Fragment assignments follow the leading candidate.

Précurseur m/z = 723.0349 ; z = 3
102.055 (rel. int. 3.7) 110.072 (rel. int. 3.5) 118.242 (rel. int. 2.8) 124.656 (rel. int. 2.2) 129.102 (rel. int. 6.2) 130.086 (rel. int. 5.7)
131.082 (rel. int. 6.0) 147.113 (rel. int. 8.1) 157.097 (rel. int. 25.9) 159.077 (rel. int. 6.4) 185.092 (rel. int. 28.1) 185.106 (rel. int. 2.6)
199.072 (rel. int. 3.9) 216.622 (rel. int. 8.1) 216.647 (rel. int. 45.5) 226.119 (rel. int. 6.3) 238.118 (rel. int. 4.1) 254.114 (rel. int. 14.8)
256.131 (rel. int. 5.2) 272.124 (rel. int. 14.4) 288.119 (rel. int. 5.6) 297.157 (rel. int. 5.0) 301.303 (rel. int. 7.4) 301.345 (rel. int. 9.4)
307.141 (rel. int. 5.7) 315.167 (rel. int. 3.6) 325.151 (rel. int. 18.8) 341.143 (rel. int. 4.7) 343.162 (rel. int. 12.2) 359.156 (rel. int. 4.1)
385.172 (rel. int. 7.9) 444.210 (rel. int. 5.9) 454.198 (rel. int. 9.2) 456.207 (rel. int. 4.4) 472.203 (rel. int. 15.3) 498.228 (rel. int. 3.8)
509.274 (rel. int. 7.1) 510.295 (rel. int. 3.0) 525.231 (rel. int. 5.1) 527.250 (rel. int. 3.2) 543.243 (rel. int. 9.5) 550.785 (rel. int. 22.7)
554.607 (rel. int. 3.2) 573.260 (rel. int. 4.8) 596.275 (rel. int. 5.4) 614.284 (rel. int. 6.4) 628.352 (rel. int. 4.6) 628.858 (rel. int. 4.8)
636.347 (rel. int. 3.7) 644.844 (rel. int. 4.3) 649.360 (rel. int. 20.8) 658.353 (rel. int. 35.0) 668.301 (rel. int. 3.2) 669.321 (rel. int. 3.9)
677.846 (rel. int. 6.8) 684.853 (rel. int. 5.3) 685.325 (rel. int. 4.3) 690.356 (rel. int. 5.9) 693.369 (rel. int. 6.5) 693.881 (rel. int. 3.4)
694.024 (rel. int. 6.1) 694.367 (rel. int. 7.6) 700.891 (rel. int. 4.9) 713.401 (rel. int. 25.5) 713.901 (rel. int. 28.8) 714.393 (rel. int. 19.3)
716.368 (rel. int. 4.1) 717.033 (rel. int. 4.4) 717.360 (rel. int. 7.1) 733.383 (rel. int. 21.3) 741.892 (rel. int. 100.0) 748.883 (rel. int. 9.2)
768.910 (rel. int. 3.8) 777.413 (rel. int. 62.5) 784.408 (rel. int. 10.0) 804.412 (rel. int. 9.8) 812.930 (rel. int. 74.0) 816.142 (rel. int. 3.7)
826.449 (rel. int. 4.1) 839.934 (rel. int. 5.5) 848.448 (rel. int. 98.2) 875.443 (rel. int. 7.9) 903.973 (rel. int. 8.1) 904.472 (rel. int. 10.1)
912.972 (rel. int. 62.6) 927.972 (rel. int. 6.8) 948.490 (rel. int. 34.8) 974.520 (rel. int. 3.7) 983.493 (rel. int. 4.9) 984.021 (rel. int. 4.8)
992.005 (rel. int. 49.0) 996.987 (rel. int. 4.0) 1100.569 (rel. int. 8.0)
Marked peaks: 147.113 (y1+ +K), 509.274 (y4+ +NFT), 644.844 (y11++), 693.369 (y12++ +P), 741.892 (y13++ +P), 777.413 (y14++ +A), 812.930 (y15++ +A), 848.448 (y16++ +A), 912.972 (y17++ +E), 948.490 (y18++ +A), 992.005 (y19++ +S), 694.024 (y20+++ +P), 185.092 (b2+ +SP), 272.124 (b3+ +S), 343.162 (b4+ +A), 472.203 (b5+ +E), 543.243 (b6+ +A), 614.284 (b7+ +A), 685.325 (b8+ +A), 129.102 (y1-H2O+), 130.086 (y1-NH3+), 684.853 (y12-NH3++), 733.383 (y13-NH3++), 768.910 (y14-NH3++), 804.412 (y15-NH3++), 839.934 (y16-NH3++), 903.973 (y17-H2O++), 904.472 (y17-NH3++), 983.493 (y19-NH3++), 254.114 (b3-H2O+), 325.151 (b4-H2O+), 454.198 (b5-H2O+), 525.231 (b6-H2O+), 596.275 (b7-H2O+), 157.097 (a2+), 315.167 (a4+), 444.210 (a5+), 717.033 (precursor-H2O+++), 717.360 (precursor-NH3+++), 131.082 (int. SA-CO), 159.077 (int. SA), 238.118 (int. PSA-H2O), 256.131 (int. PSA), 288.119 (int. SAE), 359.156 (int. SAEA), 385.172 (int. PSAE), 456.207 (int. PSAEA), 527.250 (int. PSAEAA), 102.055 (imm(E))
Likeliest peptide: SPSAEAAAPPPGPRTRDNFTK [very strong]
Modified residues: none; Monoisotopic mass: 2166.0818 Da; Matched intensity: 68%; Source protein: G protein-regulated inducer of neurite outgrowth 1 (Gprin1, Q3UNH4); Location: 691-711; Order not fixed by the main ion series: P11-D17, N18-T20

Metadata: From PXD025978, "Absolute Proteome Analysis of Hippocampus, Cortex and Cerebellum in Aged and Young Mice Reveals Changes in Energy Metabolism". Sampled organism(s): Mus musculus. Experimental condition: strain: C57BL/10J; extract: SDS lysate, MED FASP LysC and trypsin digest. Digestion was done with trypsin. Instrument used: Q Exactive HF. Fragmentation used: HCD.